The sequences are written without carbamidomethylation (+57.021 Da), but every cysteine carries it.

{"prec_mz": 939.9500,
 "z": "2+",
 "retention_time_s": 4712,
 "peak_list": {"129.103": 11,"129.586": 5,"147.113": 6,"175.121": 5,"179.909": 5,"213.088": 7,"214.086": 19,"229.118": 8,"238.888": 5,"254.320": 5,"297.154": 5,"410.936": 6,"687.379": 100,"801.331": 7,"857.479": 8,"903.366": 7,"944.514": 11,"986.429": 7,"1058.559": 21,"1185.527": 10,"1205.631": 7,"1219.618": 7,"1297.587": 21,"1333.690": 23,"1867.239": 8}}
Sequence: DNSEVQFNSAVPTNLSR selected as M+1
P(correct): 0.50
Could also be: DN[Deamidated]SEVQFNSAVPTNLSR, 0.35
Protein match: Mitochondrial tRNA methylthiotransferase CDK5RAP1 (CDK5RAP1, Q96SZ6)
Residues: 323-339
Organism: Homo sapiens
Peak assignments, assuming the first: 175.12 y1, 229.12 int EV, 687.38 y6, 857.48 y8, 944.51 y9, 1058.56 y10, 1205.63 y11, 1333.69 y12

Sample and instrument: Sampled organism(s): Homo sapiens. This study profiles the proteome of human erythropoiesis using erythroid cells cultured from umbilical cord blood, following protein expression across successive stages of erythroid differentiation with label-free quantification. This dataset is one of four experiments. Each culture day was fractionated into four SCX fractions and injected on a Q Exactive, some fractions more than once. Experimental condition: material: erythroid cells differentiated from umbilical cord blood; fraction: SCX fraction 2; method: label-free, Q Exactive. The peptides come from proteins digested with trypsin. Peptide fragmentation: HCD.